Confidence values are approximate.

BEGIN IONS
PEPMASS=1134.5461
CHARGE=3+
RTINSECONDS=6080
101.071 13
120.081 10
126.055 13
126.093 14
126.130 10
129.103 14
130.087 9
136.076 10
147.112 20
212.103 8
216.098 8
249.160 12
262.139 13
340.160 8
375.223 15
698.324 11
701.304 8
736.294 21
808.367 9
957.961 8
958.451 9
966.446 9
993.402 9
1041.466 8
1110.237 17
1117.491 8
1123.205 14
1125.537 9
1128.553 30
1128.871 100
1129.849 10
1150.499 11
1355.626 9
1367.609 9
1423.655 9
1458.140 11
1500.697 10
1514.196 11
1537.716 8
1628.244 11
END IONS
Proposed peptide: QSLQVIESAMERDRYMSPMEAQEFGILDK
Posterior probability: 0.90
Chemical formula: C145H233N39O49S3 | Intensity explained: 53% | Cleavages seen: 7 of 28 | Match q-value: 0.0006 | Organism: Mus musculus | Precursor neutral mass: 3400.616 Da | Stretches of unproven order: Q1-S2, L3-V5, I6-D13, R14-E23, F24-I26
Annotation: a1 (101.071), immonium F (120.081), y1-H2O (129.103), y1-NH3 (130.087), immonium Y (136.076), y1 (147.112), b2 (216.098), y2 (262.139), y3 (375.223), y16^2+ (957.961), precursor-H2O^3+ (1128.553), precursor-NH3^3+ (1128.871), b23^2+ (1355.626), y24^2+ (1423.655), b26^2+ (1514.196), b28^2+ (1628.244)

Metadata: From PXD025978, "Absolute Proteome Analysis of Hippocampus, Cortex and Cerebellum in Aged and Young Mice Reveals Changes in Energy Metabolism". The sample originates from Mus musculus. Experimental condition: strain: C57BL/10J; extract: SDS lysate, MED FASP LysC and trypsin digest. The peptides result from digestion with trypsin. The peptide ions were fragmented by HCD; the mass spectrometer was Q Exactive HF.